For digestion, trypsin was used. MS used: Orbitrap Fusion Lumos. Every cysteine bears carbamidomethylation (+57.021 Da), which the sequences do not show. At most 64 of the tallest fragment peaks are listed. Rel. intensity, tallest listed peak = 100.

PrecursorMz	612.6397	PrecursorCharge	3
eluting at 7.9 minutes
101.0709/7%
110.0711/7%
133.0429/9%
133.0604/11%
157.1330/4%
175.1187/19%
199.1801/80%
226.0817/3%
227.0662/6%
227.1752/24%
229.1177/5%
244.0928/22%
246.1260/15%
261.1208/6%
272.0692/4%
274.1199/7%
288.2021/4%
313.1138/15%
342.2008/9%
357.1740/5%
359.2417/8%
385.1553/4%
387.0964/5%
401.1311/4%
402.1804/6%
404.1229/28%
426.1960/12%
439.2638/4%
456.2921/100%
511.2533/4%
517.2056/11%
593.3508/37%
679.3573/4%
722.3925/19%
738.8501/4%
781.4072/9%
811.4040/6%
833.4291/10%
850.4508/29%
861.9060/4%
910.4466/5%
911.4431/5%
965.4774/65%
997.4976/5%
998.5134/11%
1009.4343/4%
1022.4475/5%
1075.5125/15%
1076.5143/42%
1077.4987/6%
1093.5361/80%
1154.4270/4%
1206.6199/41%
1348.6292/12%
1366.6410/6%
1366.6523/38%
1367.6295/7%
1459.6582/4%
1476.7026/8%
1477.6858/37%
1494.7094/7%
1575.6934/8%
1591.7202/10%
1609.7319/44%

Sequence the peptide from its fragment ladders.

The precursor appears at m/z 612.6397 with charge 3+; its neutral mass is 1834.897 Da.

Beginning at water plus a proton (19.018), read the y ions from the C-terminus:
y1 175.1187: +156.1009 = R
y2 288.2021: +113.0834 = L/I
y3 359.2417: +71.0396 = A
y4 456.2921: +97.0504 = P
y5 593.3508: +137.0587 = H
y6 722.3925: +129.0417 = E
y7 850.4508: +128.0583 = Q
y8 965.4774: +115.0266 = D
y9 1093.5361: +128.0587 = Q
y10 1206.6199: +113.0838 = L/I
y11 1366.6523: +160.0324 = C(+57.02)
y12 1494.7094: +128.0571 = Q
y13 1609.7319: +115.0225 = D
From the last y ion to the intact peptide (MH+): 226.17 = tentatively L/I + L/I

The b ladder begins at 1.007 (a proton) and is read from the N-terminus:
b2 227.1752: +226.1679 = tentatively L/I + L/I
b3 342.2008: +115.0256 = D

Putting the steps together: <gap 226.1679>DQCLQDQEHPALR. This is not a full sequence. L = Leu or Ile.

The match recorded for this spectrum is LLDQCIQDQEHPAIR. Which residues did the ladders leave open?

Gap 226.1679 -> LL (226.168)
Total: 1834.900 Da calculated, 1834.897 Da from the precursor.

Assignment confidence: secure
Peak annotations: 456.2921 -> y(4) | 1093.5361 -> y(9) | 199.1801 -> a(2) | 965.4774 -> y(8) | 1609.7319 -> y(13) | 1076.5143 -> y(9)-NH3 | 1206.6199 -> y(10) | 1366.6523 -> y(11) | 593.3508 -> y(5) | 850.4508 -> y(7) | 404.1229 -> internal DQC | 227.1752 -> b(2) | 244.0928 -> internal DQ | 175.1187 -> y(1) | 722.3925 -> y(6) | 246.1260 -> internal CI-CO | 1348.6292 -> y(11)-H2O | 517.2056 -> internal LDQC | 833.4291 -> y(7)-NH3 | 1591.7202 -> y(13)-H2O | 133.0429 -> imm C(cam) | 342.2008 -> b(3) | 359.2417 -> y(3) | 1476.7026 -> y(12)-H2O | 101.0709 -> imm Q | 110.0711 -> imm H | 1494.7094 -> y(12) | 274.1199 -> internal CI | 402.1804 -> internal QCI | 229.1177 -> internal LD | 357.1740 -> internal LDQ | 439.2638 -> y(4)-NH3 | 738.8501 -> y(12)-H2O 2+ | 1459.6582 -> b(12)-H2O | 861.9060 -> y(14) 2+ | 288.2021 -> y(2)